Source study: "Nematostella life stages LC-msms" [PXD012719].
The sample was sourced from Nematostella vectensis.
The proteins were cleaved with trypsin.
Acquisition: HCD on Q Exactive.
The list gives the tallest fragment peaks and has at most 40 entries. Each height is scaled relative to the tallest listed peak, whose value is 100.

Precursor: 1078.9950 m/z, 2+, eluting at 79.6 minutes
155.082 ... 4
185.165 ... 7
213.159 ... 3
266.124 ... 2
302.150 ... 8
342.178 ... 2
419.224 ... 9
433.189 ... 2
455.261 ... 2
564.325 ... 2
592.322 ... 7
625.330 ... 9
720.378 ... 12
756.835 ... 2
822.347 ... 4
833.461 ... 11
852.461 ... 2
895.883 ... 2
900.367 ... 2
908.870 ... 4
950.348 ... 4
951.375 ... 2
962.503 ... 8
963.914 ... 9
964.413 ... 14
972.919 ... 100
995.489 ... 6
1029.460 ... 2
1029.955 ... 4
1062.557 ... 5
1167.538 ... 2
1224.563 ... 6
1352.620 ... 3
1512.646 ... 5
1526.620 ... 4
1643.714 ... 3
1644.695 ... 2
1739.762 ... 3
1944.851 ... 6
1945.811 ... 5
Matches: {"VIPGFMC[Carbamidomethyl]QGGDFTRGDGTGGK": 0.99}
Modifications: carbamidomethylation on C7; Formula: C91H141N27O30S2; Intensity explained: 66%; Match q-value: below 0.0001; Source protein: Peptidyl-prolyl cis-trans isomerase (NEMVEDRAFT_v1g237586, A7SXN2); Position in protein: 55-75; Organism: Nematostella vectensis
Assigned peaks: [(155.08, "int(PG)"), (185.17, "a2"), (213.16, "b2"), (302.15, "int(PGF)"), (419.22, "y5"), (433.19, "int(PGFM)"), (822.35, "y16++"), (895.88, "y17++"), (963.91, "y19-H2O++"), (964.41, "y19-NH3++"), (972.92, "y19++"), (995.49, "y10"), (1029.46, "y20++"), (1029.96, "y20++ M+1"), (1167.54, "y12"), (1224.56, "y13"), (1352.62, "y14"), (1512.65, "y15")]